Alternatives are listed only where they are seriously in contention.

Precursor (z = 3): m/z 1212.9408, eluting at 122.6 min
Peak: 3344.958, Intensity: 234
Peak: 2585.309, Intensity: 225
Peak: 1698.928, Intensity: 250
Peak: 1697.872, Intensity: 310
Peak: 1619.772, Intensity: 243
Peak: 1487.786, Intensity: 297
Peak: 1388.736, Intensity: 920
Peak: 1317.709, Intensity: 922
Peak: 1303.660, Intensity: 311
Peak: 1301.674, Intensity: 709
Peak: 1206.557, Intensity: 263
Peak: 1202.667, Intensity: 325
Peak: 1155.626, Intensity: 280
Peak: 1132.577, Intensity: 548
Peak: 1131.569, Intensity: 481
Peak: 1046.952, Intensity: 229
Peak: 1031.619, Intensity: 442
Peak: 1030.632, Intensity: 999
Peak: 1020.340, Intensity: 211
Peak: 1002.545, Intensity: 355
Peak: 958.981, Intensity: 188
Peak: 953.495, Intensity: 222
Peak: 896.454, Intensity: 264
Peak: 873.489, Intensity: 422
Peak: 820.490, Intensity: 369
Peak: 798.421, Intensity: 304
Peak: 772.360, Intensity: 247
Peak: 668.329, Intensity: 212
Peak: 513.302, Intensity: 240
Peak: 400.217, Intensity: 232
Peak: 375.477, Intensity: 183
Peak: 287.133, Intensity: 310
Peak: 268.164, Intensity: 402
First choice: SAQLLDGIDEDM[+15.9949]NSYTIGPIVAN[+0.9840]GDPIGAVVIFSK, 0.90
Modified residues: oxidation on M12 and deamidation on N23 | Formula: C160H254N38O56S | Monoisotopic mass: 3635.7917 Da | Mass error: +2.4 ppm | Share of listed intensity explained: 46% | Cleavages seen: 10 of 34 | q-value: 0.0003
Interpreted peaks: 268.164 is int IGP, 287.133 is b3, 400.217 is b4, 513.302 is b5, 668.329 is b7-NH3, 798.421 is b8, 820.490 is y8, 1030.632 is y10, 1202.667 is y12, 1317.709 is y13, 1388.736 is y14, 1487.786 is y15

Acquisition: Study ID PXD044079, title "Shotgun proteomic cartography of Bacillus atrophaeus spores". This one is from Bacillus atrophaeus ATCC 9372. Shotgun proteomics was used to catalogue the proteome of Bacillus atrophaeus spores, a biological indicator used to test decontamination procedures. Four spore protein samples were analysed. Recorded for this sample: strain: ATCC 9372; material: spores; extract: SDS-PAGE single band, trypsin digest. For digestion, trypsin was used. The mass spectrometer was Q Exactive HF.